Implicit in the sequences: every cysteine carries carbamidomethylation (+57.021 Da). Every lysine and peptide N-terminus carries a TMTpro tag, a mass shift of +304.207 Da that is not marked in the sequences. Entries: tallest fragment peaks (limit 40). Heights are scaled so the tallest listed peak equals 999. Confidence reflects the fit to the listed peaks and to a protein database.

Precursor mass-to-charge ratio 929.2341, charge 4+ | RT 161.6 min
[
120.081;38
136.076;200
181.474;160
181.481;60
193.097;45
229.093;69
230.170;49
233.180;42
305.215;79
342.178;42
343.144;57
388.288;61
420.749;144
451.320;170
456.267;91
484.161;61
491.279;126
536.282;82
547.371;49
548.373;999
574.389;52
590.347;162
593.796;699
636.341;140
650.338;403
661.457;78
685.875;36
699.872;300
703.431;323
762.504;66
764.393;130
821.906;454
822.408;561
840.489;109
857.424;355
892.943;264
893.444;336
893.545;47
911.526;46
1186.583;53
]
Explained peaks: y1 at 451.320, y2 at 548.373, y3 at 661.457, y4 at 762.504, y5 at 893.545, b2 at 491.279, b3 at 590.347, b4 at 703.431, b5 at 840.489, b5²⁺ at 420.749, b6 at 911.526, b6²⁺ at 456.267, b7²⁺ at 536.282, b8 at 1186.583, b8²⁺ at 593.796, b9²⁺ at 650.338, b10²⁺ at 699.872, b11²⁺ at 764.393, b12²⁺ at 821.906, b13²⁺ at 857.424, b14²⁺ at 892.943, int. NN at 229.093, int. NNI at 342.178, int. HACD at 484.161, imm. Y at 136.076, cleaved tag at 305.215, b12²⁺ isotope at 822.408, b14²⁺ isotope at 893.444
Best match: ADVIHACDIVEDAAIAYGYNNIQMTLPK
Estimated confidence: 0.99
Runners-up: -
Chemical formula: C152[13C]14H263N37[15N]4O50S2
Calculated mass: 3712.9090 Da
Explained intensity: 89%
Bonds covered: 18 of 27
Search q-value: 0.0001
From protein: Phenylalanine--tRNA ligase beta subunit (Farsb, Q9WUA2)
Residues: 356-383
Protein's organism: Mus musculus
Neutral mass: 3712.907 Da

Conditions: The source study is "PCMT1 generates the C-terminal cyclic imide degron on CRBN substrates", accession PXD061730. Species in the dataset: Homo sapiens and Mus musculus. Recorded for this sample: run type: fraction series; material: hippocampus; tmt channels: wild type and Crbn knockout mice (4 each); fraction: 14. Digestion: trypsin. Fragmentation was carried out by HCD, with Orbitrap Eclipse as the instrument.